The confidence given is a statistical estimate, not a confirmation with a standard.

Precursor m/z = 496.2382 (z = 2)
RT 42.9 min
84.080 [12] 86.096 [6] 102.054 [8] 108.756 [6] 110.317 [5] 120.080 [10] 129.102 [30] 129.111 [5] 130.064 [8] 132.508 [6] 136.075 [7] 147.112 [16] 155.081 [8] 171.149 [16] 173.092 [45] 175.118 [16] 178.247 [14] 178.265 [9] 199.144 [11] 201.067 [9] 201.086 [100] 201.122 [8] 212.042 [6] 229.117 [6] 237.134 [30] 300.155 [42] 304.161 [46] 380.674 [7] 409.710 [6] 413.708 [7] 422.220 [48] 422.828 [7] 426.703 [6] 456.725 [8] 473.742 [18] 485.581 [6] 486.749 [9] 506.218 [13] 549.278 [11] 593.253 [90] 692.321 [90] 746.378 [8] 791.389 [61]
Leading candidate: AEVVSSDER
Match probability: 99%
Modifications: none
Molecular formula: C39H66N12O18
Calculated monoisotopic mass: 990.4618 Da
Precursor mass error: +0.0 ppm
Matched intensity: 63%
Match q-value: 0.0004
Measured neutral mass: 990.462 Da
Residues whose order the peaks leave open: A1-E2, S6-D7
Peak assignments:
201.09  b2
692.32  y6
593.25  y5
791.39  y7
304.16  y2
173.09  a2
300.16  b3
175.12  y1
171.15  int. VV-CO
506.22  y4
199.14  int. VV
201.12  int. EV-CO
102.05  imm E
229.12  int. EV

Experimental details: Sample details: organism: Saccharomyces cerevisiae. The protease here was trypsin. Fragmentation = HCD.